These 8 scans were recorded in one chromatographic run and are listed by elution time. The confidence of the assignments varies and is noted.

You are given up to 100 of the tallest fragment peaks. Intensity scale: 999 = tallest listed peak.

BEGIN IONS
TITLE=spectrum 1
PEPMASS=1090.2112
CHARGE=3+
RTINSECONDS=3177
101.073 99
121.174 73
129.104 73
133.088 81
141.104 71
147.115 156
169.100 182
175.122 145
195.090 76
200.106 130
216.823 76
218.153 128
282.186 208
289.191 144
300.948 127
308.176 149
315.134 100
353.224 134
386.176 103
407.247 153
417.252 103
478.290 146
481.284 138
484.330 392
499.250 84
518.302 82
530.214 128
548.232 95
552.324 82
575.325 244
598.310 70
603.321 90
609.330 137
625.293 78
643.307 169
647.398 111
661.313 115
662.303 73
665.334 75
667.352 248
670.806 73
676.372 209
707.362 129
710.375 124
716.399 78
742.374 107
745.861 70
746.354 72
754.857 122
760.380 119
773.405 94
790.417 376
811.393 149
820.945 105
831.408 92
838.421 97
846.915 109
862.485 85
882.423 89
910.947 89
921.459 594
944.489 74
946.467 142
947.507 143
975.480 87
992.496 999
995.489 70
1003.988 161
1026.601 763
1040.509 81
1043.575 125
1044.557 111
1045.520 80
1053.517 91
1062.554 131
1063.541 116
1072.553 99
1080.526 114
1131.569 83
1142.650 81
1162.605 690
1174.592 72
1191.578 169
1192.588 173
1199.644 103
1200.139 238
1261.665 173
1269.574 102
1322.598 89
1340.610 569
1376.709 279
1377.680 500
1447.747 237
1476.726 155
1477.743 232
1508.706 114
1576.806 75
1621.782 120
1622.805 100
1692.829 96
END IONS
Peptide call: GHLVAMTGDGTNDAPALAQADVAVAMNTGTQAAK at M+1 - 99%
Annotation:
  147.115 y1
  218.153 y2
  289.191 y3
  417.252 y4
  518.302 y5
  575.325 y6
  676.372 y7
  790.417 y8
  921.459 y9
  992.496 y10
  1162.605 y12
  1261.665 y13
  1376.709 y14
  1447.747 y15
  195.090 b2
  308.176 b3
  407.247 b4
  478.290 b5
  609.330 b6
  710.375 b7
  882.423 b9
  1040.509 b11
  1269.574 b13
  1340.610 b14
  670.806 b14^2
  1508.706 b16
  754.857 b16^2
  1621.782 b17
  811.393 b17^2
  1692.829 b18
  846.915 b18^2
  910.947 b19^2
  946.467 b20^2
  1003.988 b21^2
  1053.517 b22^2
  129.104 y1-H2O
  975.480 y10-NH3
  1322.598 b14-H2O
  662.303 b14-NH3^2
  1080.526 b23-NH3^2
  141.104 int(AP-CO)
  169.100 int(AP)
  200.106 int(AQ)
  282.186 int(PAL)
  315.134 int(QAD)
  353.224 int(APAL)
  386.176 int(AQAD)
  481.284 int(PALAQ)
  552.324 int(PALAQA)
  101.073 immonium Q

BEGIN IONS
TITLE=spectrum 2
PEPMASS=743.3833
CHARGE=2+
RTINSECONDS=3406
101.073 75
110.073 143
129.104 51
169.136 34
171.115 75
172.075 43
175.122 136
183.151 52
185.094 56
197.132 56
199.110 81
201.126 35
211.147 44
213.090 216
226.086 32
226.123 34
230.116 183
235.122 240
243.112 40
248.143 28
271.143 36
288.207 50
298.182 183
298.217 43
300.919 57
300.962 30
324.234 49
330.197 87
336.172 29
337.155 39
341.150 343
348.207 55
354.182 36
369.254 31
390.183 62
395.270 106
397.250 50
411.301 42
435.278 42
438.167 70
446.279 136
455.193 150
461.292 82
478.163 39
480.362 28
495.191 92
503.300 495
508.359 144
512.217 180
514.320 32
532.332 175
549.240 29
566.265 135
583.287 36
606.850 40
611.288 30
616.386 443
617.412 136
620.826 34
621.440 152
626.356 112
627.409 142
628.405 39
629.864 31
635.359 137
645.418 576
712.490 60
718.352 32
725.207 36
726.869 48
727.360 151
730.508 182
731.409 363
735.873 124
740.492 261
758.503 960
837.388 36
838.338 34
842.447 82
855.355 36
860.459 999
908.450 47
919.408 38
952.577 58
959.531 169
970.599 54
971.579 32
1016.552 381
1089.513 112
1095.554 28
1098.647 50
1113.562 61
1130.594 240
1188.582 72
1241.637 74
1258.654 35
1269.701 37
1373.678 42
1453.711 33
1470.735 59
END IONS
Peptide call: no reliable match

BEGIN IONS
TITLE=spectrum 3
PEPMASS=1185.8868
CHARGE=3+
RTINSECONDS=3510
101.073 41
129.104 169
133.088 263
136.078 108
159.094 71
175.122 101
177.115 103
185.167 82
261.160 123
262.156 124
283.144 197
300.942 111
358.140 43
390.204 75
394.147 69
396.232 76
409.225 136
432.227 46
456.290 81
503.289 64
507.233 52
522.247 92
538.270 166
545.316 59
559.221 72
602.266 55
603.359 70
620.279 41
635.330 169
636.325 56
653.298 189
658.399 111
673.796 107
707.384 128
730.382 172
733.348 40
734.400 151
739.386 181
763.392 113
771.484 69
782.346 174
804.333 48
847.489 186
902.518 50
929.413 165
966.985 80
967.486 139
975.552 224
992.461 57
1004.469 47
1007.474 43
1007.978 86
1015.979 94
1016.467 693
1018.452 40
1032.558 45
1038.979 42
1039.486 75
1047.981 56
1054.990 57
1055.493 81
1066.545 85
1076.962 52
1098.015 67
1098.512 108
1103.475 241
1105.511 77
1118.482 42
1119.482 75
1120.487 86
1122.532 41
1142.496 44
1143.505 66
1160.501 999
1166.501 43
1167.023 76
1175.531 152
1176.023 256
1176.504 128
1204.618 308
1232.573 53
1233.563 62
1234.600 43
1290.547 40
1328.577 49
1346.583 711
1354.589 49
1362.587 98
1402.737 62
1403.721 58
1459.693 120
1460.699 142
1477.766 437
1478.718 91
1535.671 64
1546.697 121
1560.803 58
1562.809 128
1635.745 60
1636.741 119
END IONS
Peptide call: VIKDFMLQGGDPTGTGM[+15.9949]GGESIWGSSFEDEFSR at M+2 - 99%
Annotation:
  175.122 y1
  262.156 y2
  409.225 y3
  538.270 y4
  653.298 y5
  782.346 y6
  929.413 y7
  1103.475 y9
  1160.501 y10
  1346.583 y11
  673.796 y11^2
  1459.693 y12
  1546.697 y13
  1175.531 y22^2
  456.290 b4
  603.359 b5
  734.400 b6
  847.489 b7
  975.552 b8
  1032.558 b9
  1204.618 b11
  1402.737 b13
  730.382 b14^2
  1560.803 b15
  1004.469 b20^2
  1047.981 b21^2
  1142.496 y10-H2O
  1328.577 y11-H2O
  1118.482 y21-NH3^2
  1166.501 y22-H2O^2
  1038.979 b21-H2O^2
  1039.486 b21-NH3^2
  185.167 a2
  358.140 int(QGGD)
  394.147 int(DFM)
  507.233 int(DFML)
  522.247 int(KDFM)
  101.073 immonium Q
  159.094 immonium W
  1143.505 y10-H2O isotope
  1176.023 y22^2 isotope
  1460.699 y12 isotope

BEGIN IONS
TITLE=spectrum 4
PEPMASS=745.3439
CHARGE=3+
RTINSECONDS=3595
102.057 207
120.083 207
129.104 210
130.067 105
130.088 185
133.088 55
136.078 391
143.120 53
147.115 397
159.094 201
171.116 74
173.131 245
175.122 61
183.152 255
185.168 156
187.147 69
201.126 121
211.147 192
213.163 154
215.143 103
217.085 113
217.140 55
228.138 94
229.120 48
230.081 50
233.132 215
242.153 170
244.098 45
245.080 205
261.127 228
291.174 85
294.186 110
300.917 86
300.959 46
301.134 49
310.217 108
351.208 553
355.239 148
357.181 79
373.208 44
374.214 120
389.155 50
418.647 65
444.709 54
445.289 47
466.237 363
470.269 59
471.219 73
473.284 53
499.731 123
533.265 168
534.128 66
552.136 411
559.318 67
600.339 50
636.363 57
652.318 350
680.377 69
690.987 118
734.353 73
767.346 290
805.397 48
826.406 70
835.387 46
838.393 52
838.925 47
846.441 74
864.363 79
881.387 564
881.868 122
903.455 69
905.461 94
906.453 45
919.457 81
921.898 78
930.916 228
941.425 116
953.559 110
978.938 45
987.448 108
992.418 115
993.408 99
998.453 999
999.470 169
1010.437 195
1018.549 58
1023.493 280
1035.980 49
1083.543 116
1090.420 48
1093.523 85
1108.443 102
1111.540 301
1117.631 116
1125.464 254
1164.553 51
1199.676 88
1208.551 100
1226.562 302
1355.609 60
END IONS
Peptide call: YPIVSIEDGLDENDWDGFK + a sodium ion in place of a proton (+21.982 Da) (site open) - 90%
Annotation:
  147.115 y1
  294.186 y2
  351.208 y3
  466.237 y4
  652.318 y5
  767.346 y6
  881.387 y7
  1010.437 y8
  1125.464 y9
  930.916 y16^2
  987.448 y17^2
  1035.980 y18^2
  690.987 y18^3
  261.127 b2
  374.214 b3
  473.284 b4
  129.104 y1-H2O
  130.088 y1-NH3
  864.363 y7-NH3
  992.418 y8-H2O
  993.408 y8-NH3
  1108.443 y9-NH3
  921.898 y16-H2O^2
  978.938 y17-NH3^2
  233.132 a2
  445.289 a4
  310.217 int(PIV)
  102.057 immonium E
  120.083 immonium F
  136.078 immonium Y
  159.094 immonium W

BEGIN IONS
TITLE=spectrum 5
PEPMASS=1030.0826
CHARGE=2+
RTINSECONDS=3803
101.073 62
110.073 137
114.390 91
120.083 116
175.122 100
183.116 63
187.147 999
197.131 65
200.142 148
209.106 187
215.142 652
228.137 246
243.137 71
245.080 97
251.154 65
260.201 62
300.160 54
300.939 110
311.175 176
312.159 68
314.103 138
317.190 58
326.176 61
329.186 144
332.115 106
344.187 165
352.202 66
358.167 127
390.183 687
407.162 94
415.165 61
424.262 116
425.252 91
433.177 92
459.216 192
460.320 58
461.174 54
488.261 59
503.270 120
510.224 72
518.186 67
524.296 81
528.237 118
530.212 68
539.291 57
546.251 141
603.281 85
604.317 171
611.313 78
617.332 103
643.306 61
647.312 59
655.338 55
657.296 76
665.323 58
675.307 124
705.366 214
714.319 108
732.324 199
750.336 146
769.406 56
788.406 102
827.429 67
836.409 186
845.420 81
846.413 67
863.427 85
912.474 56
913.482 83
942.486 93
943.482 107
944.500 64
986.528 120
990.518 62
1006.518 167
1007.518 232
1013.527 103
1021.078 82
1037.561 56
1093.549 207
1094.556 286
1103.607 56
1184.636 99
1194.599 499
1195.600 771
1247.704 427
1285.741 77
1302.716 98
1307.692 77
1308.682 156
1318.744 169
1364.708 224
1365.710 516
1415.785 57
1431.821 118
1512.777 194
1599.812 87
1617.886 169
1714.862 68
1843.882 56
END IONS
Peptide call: QVTIN[+0.9840]ALAPLGEEYVSILK - 98%
Annotation:
  260.201 y2
  460.320 y4
  1037.561 y9
  1247.704 y11
  1318.744 y12
  1431.821 y13
  1617.886 y15
  228.137 b2
  329.186 b3
  311.175 b3-H2O
  312.159 b3-NH3
  424.262 b4-H2O
  425.252 b4-NH3
  539.291 b5-H2O
  611.313 b6-NH3
  101.073 a1
  200.142 a2
  1021.078 prec-H2O^2

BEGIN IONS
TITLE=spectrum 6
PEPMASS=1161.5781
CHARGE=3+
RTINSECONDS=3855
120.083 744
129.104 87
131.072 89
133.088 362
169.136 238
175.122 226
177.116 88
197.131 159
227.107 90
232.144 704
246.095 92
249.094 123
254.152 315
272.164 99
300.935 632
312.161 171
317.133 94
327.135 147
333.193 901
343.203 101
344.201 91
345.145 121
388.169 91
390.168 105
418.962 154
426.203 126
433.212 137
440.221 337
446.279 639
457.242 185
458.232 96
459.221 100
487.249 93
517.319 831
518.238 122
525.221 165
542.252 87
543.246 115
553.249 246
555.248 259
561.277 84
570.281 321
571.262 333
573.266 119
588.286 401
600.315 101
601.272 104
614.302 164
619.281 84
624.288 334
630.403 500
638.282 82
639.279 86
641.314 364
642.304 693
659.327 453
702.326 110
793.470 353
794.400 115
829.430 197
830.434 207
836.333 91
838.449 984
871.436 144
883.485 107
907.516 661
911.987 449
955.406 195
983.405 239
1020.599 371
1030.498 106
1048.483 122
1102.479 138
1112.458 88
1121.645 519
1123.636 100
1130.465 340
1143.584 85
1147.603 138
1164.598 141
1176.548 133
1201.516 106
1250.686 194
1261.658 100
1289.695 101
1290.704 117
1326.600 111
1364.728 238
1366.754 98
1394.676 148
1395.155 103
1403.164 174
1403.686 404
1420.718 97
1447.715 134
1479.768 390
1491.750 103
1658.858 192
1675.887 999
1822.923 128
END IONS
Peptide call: ATVANMAP[+15.9949]EYGATC[+57.0215]GFFPVDNETLNYLALTGR at M+3 - 90%
Annotation:
  175.122 y1
  232.144 y2
  333.193 y3
  446.279 y4
  517.319 y5
  630.403 y6
  793.470 y7
  907.516 y8
  1020.599 y9
  1121.645 y10
  1250.686 y11
  1364.728 y12
  1479.768 y13
  1675.887 y15
  838.449 y15^2
  911.987 y16^2
  272.164 b3
  343.203 b4
  457.242 b5
  588.286 b6
  659.327 b7
  1658.858 y15-NH3
  254.152 b3-H2O
  440.221 b5-NH3
  570.281 b6-H2O
  571.262 b6-NH3
  641.314 b7-H2O
  642.304 b7-NH3
  169.136 int(PV-CO)
  197.131 int(PV)
  246.095 int(NM)
  312.161 int(PVD)
  317.133 int(ANM)
  327.135 int(NET-H2O)
  344.201 int(FPV)
  345.145 int(NET)
  388.169 int(ANMA)
  426.203 int(PVDN)
  458.232 int(NETL)
  555.248 int(PVDNE)
  120.083 immonium F

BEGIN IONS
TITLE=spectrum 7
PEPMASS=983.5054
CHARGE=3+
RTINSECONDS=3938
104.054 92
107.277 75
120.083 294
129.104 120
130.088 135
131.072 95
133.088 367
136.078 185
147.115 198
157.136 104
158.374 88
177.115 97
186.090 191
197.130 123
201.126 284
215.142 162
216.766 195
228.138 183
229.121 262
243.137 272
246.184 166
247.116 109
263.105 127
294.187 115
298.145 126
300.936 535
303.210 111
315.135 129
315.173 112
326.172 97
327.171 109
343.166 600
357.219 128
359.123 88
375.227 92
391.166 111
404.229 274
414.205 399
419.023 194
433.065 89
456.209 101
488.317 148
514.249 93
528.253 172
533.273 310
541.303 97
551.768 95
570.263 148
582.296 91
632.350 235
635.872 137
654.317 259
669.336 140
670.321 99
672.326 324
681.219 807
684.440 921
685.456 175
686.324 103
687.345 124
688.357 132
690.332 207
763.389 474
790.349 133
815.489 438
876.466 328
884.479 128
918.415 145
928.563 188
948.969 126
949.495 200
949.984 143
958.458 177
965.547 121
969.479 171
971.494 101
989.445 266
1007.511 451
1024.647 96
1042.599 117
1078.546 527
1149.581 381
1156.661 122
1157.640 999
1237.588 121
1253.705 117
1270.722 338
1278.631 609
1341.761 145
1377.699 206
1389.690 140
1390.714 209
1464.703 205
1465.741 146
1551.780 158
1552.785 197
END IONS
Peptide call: IESTTGTPAMEVFDQAIN[+0.9840]NIMPVLEVK - 85%; or IESTTGTPAMEVFDQAINN[+0.9840]IMPVLEVK - 15%
Localization is not certain.
Annotation (first sequence):
  147.115 y1
  246.184 y2
  375.227 y3
  488.317 y4
  684.440 y6
  815.489 y7
  928.563 y8
  1042.599 y9
  1157.640 y10
  1270.722 y11
  635.872 y11^2
  1341.761 y12
  243.137 b2
  690.332 b7
  129.104 y1-H2O
  130.088 y1-NH3
  357.219 y3-H2O
  1253.705 y11-NH3
  514.249 b5-H2O
  672.326 b7-H2O
  215.142 a2
  315.135 int(DQA)
  327.171 int(GTPA)
  343.166 int(IN[+0.9840]N)
  391.166 int(FDQ)
  414.205 int(AIN[+0.9840]N)
  528.253 int(PAMEV)
  104.054 immonium M
  120.083 immonium F

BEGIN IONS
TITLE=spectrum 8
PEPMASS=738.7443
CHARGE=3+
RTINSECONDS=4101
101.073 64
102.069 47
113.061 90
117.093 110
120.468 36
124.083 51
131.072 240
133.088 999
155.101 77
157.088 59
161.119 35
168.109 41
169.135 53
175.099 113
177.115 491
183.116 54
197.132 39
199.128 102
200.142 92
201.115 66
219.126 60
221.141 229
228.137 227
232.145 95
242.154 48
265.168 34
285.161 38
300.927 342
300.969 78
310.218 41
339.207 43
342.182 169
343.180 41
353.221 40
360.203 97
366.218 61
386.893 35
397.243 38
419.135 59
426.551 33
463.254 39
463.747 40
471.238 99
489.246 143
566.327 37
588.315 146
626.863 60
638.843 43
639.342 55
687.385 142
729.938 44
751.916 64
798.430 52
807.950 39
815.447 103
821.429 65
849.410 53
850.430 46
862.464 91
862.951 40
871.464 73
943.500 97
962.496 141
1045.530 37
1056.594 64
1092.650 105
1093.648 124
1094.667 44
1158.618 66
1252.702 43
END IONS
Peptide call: INNIQEILPVLQQVVEQGR with an aluminium ion in place of three protons (+23.958 Da) (unlocalised) - 90%
Annotation:
  232.145 y2
  360.203 y3
  489.246 y4
  588.315 y5
  687.385 y6
  815.447 y7
  943.500 y8
  1056.594 y9
  1252.702 y11
  626.863 y11^2
  228.137 b2
  342.182 b3
  849.410 b7
  962.496 b8
  1158.618 b10
  343.180 y3-NH3
  471.238 y4-H2O
  798.430 y7-NH3
  463.254 y8-H2O^2
  463.747 y8-NH3^2
  871.464 y15-H2O^2
  200.142 a2
  310.218 int(LPV)
  101.073 immonium Q

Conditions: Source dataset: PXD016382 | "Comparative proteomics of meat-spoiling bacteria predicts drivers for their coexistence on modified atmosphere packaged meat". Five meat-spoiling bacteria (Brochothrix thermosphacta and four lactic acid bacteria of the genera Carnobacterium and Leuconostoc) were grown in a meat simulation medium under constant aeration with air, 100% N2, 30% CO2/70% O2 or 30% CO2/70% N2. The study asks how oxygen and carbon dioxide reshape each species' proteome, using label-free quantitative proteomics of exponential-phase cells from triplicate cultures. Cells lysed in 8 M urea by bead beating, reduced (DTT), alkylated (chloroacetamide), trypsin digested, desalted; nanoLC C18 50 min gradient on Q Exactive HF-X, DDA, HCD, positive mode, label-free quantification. Conditions of this sample: material: bacterial cells; medium: meat simulation medium; time: exponential growth phase. Digestion was done with trypsin. The peptide ions were fragmented by HCD; the mass spectrometer was Q Exactive HF-X.